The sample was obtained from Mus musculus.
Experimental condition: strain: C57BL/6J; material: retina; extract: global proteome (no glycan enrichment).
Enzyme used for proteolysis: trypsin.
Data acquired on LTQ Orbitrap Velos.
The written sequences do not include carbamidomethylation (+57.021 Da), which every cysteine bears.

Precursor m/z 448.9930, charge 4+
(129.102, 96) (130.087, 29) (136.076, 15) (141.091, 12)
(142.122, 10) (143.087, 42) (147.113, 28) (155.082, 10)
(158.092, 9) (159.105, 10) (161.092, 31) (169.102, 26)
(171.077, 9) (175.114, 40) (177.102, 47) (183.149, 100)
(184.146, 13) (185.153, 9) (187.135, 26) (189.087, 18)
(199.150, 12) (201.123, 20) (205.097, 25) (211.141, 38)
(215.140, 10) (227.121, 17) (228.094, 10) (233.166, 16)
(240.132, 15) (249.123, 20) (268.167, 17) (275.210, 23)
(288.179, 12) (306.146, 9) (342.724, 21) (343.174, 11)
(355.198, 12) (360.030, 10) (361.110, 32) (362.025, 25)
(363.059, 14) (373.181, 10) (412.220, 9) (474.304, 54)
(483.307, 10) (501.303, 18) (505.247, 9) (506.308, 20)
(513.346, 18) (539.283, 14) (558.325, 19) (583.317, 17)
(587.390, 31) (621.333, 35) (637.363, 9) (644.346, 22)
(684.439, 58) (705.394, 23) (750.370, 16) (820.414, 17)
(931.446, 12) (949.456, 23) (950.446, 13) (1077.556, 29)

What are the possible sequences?
STGFIPIKEDFGPEKK
Estimated confidence: 99%

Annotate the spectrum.
147.113: y(1); 275.210: y(2); 501.303: y(4); 558.325: y(5); 705.394: y(6); 820.414: y(7); 949.456: y(8); 1077.556: y(9); 539.283: y(9) 2+; 644.346: y(11) 2+; 189.087: b(2); 129.102: y(1)-H2O; 130.087: y(1)-NH3; 931.446: y(8)-H2O; 171.077: b(2)-H2O; 228.094: b(3)-H2O; 161.092: a(2); 306.146: internal TGF; 355.198: internal PEK; 412.220: internal GPEK

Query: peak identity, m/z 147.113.
At m/z 147.113: y(1), corresponding to the last residue (K), charge 1+.

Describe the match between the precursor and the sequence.
The calculated value is m/z 448.9925, and the resulting error is +1.2 ppm.

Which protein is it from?
Microtubule-associated protein 1B (Map1b, P14873), residues 1457 to 1472.

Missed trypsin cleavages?
The number of missed sites is 2: after K8 and K15.